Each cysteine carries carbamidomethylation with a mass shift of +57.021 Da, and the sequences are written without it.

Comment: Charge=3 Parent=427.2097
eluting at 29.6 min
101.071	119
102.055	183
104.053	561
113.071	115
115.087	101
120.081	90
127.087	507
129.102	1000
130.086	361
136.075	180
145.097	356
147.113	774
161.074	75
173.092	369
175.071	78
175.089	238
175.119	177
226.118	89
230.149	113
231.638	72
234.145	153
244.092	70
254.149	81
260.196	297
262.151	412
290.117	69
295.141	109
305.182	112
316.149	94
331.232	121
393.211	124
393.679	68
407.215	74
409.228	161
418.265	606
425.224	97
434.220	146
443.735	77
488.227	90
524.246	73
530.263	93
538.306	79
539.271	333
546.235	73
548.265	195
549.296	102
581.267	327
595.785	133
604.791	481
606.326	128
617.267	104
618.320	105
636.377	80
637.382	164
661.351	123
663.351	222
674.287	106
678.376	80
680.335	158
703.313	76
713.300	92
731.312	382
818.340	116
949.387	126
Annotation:
* 147.11 = y1+ +K
* 260.20 = y2+ +I
* 331.23 = y3+ +A
* 418.27 = y4+ +S
* 606.33 = y6+ +GM
* 663.35 = y7+ +G
* 539.27 = y10++ +REE
* 604.79 = y11++ +M
* 488.23 = b4+
* 617.27 = b5+ +E
* 674.29 = b6+ +G
* 731.31 = b7+ +G
* 949.39 = b9+ +MS
* 129.10 = y1-H2O+
* 130.09 = y1-NH3+
* 530.26 = y10-H2O++
* 595.79 = y11-H2O++
* 713.30 = b7-H2O+
* 175.09 = a2+
* 703.31 = a7+
* 244.09 = EGG internal
* 290.12 = MSA internal
* 546.24 = MREE internal
* 102.06 = E immonium
* 104.05 = M immonium
Ranking: {"AMREEGGMSAIK": "99%"}
PTMs: none
Chemical formula: C51H90N16O18S2
Calculated monoisotopic mass: 1278.6060 Da
Mass error: +1.0 ppm
Matched intensity: 54%
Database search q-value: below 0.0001
Order not fixed by the main ion series: R3-E4

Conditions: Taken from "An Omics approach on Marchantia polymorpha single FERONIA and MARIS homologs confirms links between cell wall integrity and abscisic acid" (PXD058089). The sample comes from Marchantia polymorpha. Sample details: run type: fraction series; material: thallus with rhizoids; pooled conditions: Tak-1, Tak-2, Mpfer-1, Mpmri-1; extract: strong cation exchange fractionation; fraction: SCX fraction 8. The peptides result from digestion with trypsin. MS2 spectra: HCD, acquired on Q Exactive Plus.